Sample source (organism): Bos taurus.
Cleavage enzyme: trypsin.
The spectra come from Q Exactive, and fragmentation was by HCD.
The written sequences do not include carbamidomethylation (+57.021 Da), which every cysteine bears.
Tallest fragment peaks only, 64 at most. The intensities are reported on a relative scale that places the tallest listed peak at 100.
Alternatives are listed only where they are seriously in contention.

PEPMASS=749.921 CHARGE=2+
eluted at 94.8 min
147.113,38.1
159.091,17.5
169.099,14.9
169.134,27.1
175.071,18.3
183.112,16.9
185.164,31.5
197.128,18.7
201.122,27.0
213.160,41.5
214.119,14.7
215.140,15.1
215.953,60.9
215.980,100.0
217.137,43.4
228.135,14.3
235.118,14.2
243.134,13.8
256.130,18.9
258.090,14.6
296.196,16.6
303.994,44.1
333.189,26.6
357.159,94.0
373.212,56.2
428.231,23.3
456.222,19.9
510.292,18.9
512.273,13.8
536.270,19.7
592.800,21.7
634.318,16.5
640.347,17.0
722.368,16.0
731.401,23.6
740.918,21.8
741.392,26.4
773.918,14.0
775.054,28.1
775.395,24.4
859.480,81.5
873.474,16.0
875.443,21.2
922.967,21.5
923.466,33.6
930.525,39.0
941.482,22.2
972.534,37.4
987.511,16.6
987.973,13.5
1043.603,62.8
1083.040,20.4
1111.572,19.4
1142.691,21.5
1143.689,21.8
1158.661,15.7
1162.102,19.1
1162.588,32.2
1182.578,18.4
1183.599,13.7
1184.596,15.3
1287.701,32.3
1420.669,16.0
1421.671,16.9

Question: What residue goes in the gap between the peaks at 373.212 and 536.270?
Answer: The distance between the peaks is 163.058, which fits the residue mass of tyrosine (Y), 163.063.

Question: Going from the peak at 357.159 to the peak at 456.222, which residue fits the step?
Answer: The two peaks differ by 99.063; this matches valine (V), residue mass 99.068.

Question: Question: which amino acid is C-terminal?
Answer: Lysine [K].

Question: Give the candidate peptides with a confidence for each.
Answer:
  CPVVLAPLLYPEK [0.99]

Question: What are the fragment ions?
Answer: 147.113 -> y1+; 373.212 -> y3+; 536.270 -> y4+; 859.480 -> y7+; 930.525 -> y8+; 1043.603 -> y9+; 1142.691 -> y10+; 258.090 -> b2+; 357.159 -> b3+; 456.222 -> b4+; 640.347 -> b6+; 428.231 -> a4+; 740.918 -> p-H2O++; 296.196 -> PVV internal; 1143.689 -> y10+ M+1

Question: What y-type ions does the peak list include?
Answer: y1, y3, y4, y7, y8, y9 and y10.